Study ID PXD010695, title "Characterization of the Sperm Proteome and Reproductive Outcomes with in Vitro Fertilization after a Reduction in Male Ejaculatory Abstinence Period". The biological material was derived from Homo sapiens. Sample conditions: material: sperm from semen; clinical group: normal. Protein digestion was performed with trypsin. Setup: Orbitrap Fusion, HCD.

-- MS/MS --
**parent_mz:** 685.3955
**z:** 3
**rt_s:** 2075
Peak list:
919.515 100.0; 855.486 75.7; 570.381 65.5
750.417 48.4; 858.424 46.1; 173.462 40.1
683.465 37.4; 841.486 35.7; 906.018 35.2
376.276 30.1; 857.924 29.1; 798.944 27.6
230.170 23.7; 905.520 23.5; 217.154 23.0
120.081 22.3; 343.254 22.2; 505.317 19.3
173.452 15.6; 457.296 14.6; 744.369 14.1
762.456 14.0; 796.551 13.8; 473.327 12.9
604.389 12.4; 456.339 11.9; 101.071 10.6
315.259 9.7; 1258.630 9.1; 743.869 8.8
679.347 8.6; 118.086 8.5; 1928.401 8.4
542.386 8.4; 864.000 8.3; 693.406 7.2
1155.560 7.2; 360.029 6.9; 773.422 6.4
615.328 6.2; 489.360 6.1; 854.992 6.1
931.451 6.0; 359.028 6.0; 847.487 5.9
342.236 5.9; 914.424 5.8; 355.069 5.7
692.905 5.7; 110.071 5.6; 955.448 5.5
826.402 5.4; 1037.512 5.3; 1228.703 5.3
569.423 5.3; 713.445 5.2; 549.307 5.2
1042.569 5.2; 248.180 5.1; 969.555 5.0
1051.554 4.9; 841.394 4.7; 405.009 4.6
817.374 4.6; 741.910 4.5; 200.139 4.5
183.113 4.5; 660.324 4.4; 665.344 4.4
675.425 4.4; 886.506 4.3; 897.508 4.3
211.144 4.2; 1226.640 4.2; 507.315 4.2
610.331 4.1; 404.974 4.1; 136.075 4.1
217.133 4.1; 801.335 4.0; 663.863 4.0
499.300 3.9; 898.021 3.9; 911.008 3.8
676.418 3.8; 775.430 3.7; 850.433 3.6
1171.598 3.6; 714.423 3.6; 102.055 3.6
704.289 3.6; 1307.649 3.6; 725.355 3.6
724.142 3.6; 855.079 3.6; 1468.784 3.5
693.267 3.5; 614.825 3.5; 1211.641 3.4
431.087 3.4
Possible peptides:
1. (+229.16)-INIILSETDRDPLQVV: 99%
Mods: a TMT 6/10/11-plex tag on the N-terminus; Share of listed intensity explained: 45%; Species: Homo sapiens; Observed mass: 2053.165 Da; Residues whose order the peaks leave open: E7-D9
Assigned peaks: imm Q at 101.07; imm E at 102.06; y1 at 118.09; int PL at 211.14; y2 at 217.15; intact tag at 230.17; a1 at 315.26; b1 at 343.25; b2 at 457.30; a3 at 542.39; b3 at 570.38; b4 at 683.47; b10^2 at 692.91; b10^2 13C at 693.41; b11-NH3^2 at 741.91; b11^2 at 750.42; b5 at 796.55; b12^2 at 798.94; b13^2 at 855.49; b14-NH3^2 at 911.01; b14^2 at 919.52; y10 at 1171.60; b9 at 1228.70; y11 at 1258.63